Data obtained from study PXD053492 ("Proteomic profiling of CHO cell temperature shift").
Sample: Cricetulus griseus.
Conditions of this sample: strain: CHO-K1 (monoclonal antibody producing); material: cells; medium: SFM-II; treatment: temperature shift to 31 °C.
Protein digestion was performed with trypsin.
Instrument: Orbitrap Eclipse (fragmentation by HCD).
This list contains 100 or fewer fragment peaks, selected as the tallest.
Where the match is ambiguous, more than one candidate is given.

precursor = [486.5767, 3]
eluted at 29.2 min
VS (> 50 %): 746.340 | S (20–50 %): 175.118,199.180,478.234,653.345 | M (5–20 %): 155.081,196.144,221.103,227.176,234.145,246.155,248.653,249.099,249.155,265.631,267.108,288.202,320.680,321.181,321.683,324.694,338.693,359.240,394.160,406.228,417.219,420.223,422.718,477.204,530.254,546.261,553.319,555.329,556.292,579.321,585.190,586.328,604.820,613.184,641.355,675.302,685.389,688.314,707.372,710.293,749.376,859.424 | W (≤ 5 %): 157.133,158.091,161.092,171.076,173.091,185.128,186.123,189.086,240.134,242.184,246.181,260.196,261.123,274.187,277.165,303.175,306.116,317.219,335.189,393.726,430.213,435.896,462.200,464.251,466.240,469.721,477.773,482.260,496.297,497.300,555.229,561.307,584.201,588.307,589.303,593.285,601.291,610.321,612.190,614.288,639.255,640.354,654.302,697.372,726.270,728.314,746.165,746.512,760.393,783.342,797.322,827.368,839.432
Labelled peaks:
y_1 +R: 175.118
y_4 +PEE: 530.254
y_4++: 265.631
y_5 +A: 601.291
y_1-NH3: 158.091
b_2-NH3: 240.134
b_4-NH3: 482.260
b_5-H2O: 610.321
Assignment: QKELEAASAPEER (90%)
Molecular formula: C60H100N18O24
Theoretical neutral mass: 1456.7158 Da
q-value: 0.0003
From protein: Eukaryotic translation initiation factor 4 gamma, 3 (Eif4g3, A0A8C2N0C6)
Residues: 986-998
Taxon: Cricetulus griseus
Observed mass: 1456.708 Da
Order not shown by the fragments: Q1-S8, P10-E12
Further peaks fit a co-eluting peptide: LLAEENQR (2+), giving b_2 227.176, y_2 303.175, y_3 417.219, y_4 546.261, b_5 556.292, y_5 675.302, y_6 746.340, y_7 859.424